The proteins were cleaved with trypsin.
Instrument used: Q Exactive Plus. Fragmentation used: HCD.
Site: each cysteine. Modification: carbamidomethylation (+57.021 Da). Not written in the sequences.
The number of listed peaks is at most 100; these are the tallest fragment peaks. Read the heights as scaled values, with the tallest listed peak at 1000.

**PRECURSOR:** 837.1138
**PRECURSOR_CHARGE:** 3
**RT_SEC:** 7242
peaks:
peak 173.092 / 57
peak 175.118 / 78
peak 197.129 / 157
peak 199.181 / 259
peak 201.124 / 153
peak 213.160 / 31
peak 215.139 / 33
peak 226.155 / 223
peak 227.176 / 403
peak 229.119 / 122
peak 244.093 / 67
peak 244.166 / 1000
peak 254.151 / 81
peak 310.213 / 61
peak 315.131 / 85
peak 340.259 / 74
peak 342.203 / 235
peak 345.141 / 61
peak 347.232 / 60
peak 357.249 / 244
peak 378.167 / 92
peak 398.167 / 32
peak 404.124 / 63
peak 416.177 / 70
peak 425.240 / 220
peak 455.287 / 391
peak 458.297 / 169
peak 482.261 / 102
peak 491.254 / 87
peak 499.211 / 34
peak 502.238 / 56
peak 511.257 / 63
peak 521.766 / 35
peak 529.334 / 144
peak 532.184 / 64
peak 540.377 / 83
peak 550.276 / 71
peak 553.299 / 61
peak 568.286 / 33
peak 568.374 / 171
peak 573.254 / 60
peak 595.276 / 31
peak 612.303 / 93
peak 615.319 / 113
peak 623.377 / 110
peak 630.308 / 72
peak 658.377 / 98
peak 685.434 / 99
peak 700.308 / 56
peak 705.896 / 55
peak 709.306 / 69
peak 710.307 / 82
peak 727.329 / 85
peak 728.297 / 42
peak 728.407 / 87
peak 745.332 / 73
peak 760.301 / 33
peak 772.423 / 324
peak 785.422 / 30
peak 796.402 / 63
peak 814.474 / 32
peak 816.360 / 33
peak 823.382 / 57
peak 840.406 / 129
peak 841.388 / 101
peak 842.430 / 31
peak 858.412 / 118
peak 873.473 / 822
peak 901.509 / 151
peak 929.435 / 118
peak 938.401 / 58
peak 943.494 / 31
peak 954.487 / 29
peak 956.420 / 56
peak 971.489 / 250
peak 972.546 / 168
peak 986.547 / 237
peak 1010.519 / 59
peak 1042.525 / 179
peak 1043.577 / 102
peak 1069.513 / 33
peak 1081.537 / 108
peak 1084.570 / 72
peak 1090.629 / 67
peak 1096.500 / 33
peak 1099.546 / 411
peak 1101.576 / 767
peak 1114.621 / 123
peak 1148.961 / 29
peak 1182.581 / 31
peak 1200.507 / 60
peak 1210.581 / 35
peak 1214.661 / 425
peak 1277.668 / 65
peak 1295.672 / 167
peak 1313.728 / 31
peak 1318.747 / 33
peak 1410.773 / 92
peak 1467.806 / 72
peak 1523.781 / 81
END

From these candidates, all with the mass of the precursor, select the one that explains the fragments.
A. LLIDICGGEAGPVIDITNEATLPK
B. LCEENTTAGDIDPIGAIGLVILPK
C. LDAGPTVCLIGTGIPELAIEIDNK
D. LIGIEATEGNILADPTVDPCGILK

A. Count of matched b and y ions: 25 for A, 2 for B, 1 for C and 2 for D.

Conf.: 99%
Fragment matches:
173.092,int AT
197.129,int PV
199.181,a2
201.124,int ID-CO
213.160,int VI
215.139,int IT
226.155,y2-H2O
227.176,b2
229.119,int ID
244.093,int NE
244.166,y2
254.151,int GPV
310.213,int PVI
315.131,int NEA
340.259,b3
342.203,int LID
345.141,int TNE
357.249,y3
404.124,int CGGE
416.177,int TNEA
425.240,int PVID
455.287,b4
458.297,y4
529.334,y5
540.377,a5
568.374,b5
658.377,y6
705.896,y13++
728.407,b6
772.423,y7
785.422,b7
873.473,y8
943.494,a9
971.489,b9
986.547,y9
1042.525,b10
1081.537,b11-H2O
1099.546,b11
1101.576,y10
1214.661,y11
1295.672,b13
1313.728,y12
1410.773,y13
1467.806,y14
1523.781,b15
Probably mixed in: GVTPVHFDSANDGVAAASEAVNLLR (3+), giving y1 175.118, y6 685.434, y7 814.474, y8 901.509, y9 972.546, y11 1114.621